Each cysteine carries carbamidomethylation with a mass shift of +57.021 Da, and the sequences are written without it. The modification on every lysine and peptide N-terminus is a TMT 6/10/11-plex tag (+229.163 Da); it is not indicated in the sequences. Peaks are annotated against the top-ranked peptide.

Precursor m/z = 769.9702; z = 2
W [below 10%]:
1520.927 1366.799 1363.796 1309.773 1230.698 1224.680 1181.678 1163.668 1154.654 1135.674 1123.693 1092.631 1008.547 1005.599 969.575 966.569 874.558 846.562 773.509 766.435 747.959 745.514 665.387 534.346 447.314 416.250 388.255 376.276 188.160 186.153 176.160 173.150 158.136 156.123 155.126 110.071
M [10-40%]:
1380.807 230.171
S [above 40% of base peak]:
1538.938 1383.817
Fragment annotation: 376.276 [y(1) +K], 447.314 [y(2) +A], 534.346 [y(3) +S], 665.387 [y(4) +M], 766.435 [y(5) +T], 1123.693 [y(6) +K], 416.250 [b(1) +W], 773.509 [b(2) +K], 874.558 [b(3) +T], 1005.599 [b(4) +M], 1092.631 [b(5) +S], 1163.668 [b(6) +A], 388.255 [a(1)], 745.514 [a(2)], 846.562 [a(3)], 1135.674 [a(6)], 1538.938 [precursor], 230.171 [intact tag]
Best candidate: WKTMSAK
Confidence in the match: firm
Molecular formula: C62[13C]12H122N13[15N]3O16S
Cleavages seen: 6 of 6
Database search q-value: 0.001
Measured neutral mass: 1537.926 Da
Order taken from the database: none

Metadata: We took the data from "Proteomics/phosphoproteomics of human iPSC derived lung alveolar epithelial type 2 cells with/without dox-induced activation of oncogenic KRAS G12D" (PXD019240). This one is from Homo sapiens. Proteins were cut into peptides with trypsin. Instrument of acquisition: Q Exactive HF-X. Fragment peaks have been charge-reduced to 1+ wherever their charge could be determined.